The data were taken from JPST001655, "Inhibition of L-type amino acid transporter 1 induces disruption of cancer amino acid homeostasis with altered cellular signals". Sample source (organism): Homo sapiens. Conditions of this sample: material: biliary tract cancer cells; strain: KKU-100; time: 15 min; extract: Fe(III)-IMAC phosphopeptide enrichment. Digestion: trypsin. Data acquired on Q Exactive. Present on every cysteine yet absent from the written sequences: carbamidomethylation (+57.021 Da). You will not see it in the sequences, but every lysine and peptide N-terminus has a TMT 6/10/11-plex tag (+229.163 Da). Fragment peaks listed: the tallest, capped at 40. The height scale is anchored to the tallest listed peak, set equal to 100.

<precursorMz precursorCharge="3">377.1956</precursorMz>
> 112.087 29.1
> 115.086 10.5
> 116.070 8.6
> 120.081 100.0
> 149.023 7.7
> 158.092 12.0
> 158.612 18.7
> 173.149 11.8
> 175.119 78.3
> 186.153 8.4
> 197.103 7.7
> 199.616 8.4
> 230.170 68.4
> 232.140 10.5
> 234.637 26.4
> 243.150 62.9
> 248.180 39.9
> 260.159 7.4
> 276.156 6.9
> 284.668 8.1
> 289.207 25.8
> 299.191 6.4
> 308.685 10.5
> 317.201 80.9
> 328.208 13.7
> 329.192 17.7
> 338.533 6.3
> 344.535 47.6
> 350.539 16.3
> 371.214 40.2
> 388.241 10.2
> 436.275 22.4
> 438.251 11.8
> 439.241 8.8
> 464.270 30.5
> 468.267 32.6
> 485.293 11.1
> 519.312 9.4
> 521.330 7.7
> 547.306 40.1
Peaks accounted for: 112.09 R-17 immonium, 120.08 F immonium, 158.09 y1-17, 175.12 y1, 230.17 intact tag, 234.64 y4-17^2, 243.15 y4^2, 284.67 y5-98^2, 289.21 a1, 317.20 b1, 344.54 precursor-98^3, 371.21 y3-17, 388.24 y3, 436.28 a2, 464.27 b2, 468.27 y4-17, 485.29 y4, 547.31 b3-98
Proposed sequence: SFT[+79.9663]PGRR [99%]
Modified residues: phosphorylation on T3 | Theoretical neutral mass: 1128.5644 Da | Matched intensity: 74% | Cleavages seen: 5 of 6 | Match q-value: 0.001 | Protein: Pleckstrin homology domain-containing family G member 2 (PLEKHG2, Q9H7P9) | Protein positions: 458-464 | Neutral mass: 1128.565 Da | Residues whose order the peaks leave open: G5-R6